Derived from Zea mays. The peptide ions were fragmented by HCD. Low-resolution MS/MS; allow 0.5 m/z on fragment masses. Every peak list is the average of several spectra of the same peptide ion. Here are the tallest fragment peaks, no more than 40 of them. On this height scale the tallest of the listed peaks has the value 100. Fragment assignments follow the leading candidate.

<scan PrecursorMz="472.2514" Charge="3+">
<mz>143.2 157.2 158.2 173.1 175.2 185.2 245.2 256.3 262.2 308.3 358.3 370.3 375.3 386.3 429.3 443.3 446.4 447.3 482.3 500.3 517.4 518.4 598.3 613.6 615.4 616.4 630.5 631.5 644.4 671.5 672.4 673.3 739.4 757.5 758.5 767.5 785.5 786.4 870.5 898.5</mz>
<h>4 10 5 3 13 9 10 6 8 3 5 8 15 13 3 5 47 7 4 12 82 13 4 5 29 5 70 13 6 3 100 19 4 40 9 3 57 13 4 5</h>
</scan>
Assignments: 672.4 [b8] | 517.4 [y5] | 630.5 [y6] | 785.5 [b9] | 446.4 [y4] | 615.4 [b7] | 673.3 [b8 isotope] | 375.3 [y3] | 386.3 [b4] | 786.4 [b9 isotope] | 631.5 [y6 isotope] | 518.4 [y5 isotope] | 175.2 [y1] | 500.3 [b6] | 245.2 [y2-NH3] | 157.2 [y1-H2O] | 262.2 [y2] | 447.3 [y4 isotope] | 898.5 [b10] | 616.4 [b7 isotope] | 443.3 [b5] | 482.3 [b6-H2O] | 598.3 [b7-NH3] | 308.3 [b7^2] | 767.5 [b9-H2O] | 429.3 [y4-NH3]
Best candidate: RGGDGGDGILAALSR
Probability: 0.99
Close rivals: none found
Mods: none | Chemical formula: C57H99N21O21 | Monoisotopic mass: 1413.7324 Da | Explained intensity: 83% | Cleavages seen: 11 of 14